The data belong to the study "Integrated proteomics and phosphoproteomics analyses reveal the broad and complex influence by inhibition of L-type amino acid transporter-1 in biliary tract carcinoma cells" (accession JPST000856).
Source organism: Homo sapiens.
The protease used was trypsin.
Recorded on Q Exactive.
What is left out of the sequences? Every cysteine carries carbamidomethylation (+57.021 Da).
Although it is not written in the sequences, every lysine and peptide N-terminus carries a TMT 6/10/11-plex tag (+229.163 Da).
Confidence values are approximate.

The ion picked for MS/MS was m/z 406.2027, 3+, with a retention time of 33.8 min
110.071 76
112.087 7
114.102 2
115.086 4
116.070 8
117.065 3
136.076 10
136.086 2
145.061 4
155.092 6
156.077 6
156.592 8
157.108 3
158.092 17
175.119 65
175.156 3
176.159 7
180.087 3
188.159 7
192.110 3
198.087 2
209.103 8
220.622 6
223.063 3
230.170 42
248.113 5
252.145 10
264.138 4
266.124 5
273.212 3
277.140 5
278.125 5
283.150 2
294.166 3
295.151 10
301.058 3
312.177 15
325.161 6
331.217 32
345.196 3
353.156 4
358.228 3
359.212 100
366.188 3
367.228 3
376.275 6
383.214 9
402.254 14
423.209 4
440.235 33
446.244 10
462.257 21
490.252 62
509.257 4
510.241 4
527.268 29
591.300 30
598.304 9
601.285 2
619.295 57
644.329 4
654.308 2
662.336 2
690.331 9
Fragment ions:
y1 +R	175.119
y2 +H	312.177
y2^2+	156.592
y3 +A	383.214
y3^2+	192.110
y4 +G	440.235
y4^2+	220.622
y5 +S	527.268
y5^2+	264.138
y6 +A	598.304
b1 +E	359.212
b2 +M	490.252
b3 +E	619.295
b4 +A	690.331
y1-H2O	157.108
y1-NH3	158.092
y2-H2O	294.166
y2-NH3	295.151
y3-NH3	366.188
y4-NH3	423.209
y5-H2O	509.257
y5-NH3	510.241
b3-H2O	601.285
a1	331.217
a2	462.257
a3	591.300
a4	662.336
int(SG-CO)	117.065
int(SG)	145.061
int(AH)	209.103
int(GAH)	266.124
int(SGAH)	353.156
immonium H	110.071
immonium R-NH3	112.087
intact tag	230.170
Ranked matches: {"EMEASGAHR": "99%"}
PTMs: only the fixed ones | Precursor error: -0.5 ppm | Share of listed intensity explained: 82% | Species: Homo sapiens | Observed mass: 1215.586 Da